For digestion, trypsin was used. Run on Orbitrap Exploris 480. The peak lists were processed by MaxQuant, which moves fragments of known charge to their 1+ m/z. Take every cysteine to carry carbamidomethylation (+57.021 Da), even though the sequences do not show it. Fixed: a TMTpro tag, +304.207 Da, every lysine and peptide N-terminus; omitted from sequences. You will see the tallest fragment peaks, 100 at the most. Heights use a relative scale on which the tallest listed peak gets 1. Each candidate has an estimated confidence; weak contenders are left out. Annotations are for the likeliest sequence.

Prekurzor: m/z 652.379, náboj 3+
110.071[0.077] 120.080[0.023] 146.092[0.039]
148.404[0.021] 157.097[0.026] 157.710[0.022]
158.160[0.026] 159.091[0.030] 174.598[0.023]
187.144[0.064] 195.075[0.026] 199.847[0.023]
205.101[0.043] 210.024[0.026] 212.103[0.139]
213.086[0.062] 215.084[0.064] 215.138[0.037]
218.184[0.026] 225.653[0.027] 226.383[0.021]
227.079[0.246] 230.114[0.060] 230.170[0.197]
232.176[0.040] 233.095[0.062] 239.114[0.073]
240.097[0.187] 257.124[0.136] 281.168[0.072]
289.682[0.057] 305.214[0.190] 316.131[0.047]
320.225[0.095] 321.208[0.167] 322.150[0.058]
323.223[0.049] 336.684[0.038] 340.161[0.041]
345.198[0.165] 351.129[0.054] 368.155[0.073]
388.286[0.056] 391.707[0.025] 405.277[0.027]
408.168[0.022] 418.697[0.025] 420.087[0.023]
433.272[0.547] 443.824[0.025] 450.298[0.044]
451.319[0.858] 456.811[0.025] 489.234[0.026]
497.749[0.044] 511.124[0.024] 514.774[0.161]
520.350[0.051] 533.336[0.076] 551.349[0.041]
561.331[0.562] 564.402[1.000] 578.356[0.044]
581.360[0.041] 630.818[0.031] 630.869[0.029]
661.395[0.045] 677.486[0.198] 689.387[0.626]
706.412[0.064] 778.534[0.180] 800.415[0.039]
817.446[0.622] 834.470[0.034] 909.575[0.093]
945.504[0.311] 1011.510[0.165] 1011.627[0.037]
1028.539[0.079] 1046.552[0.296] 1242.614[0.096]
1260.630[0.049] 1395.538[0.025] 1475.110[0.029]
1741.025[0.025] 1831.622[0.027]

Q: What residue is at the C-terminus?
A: It is lysine (K).

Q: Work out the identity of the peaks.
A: 451.319 (y1 +K), 564.402 (y2 +L), 677.486 (y3 +L), 778.534 (y4 +T), 909.575 (y5 +M), 433.272 (b1 +Q), 561.331 (b2 +Q), 689.387 (b3 +Q), 817.446 (b4 +Q), 945.504 (b5 +Q), 1046.552 (b6 +T), 800.415 (b4-17), 1028.539 (b6-18), 1260.630 (b8-18), 405.277 (a1), 533.336 (a2), 661.395 (a3), 187.144 (int. TL-28), 205.101 (int. TM-28), 212.103 (int. QT-18), 215.084 (int. TM-18), 215.138 (int. TL), 230.114 (int. QT), 233.095 (int. TM), 257.124 (int. QQ), 305.214 (whole tag)

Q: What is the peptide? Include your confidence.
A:
#1 QQQQQTMTLLK	confident, 99%

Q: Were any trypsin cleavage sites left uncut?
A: Count: 0.

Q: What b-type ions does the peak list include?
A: b1, b2, b3, b4, b5 and b6.

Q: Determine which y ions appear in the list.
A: y1, y2, y3, y4 and y5.

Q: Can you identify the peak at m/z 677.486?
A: For m/z 677.486, the assignment is y3: the last 3 residues (LLK), charge 1+.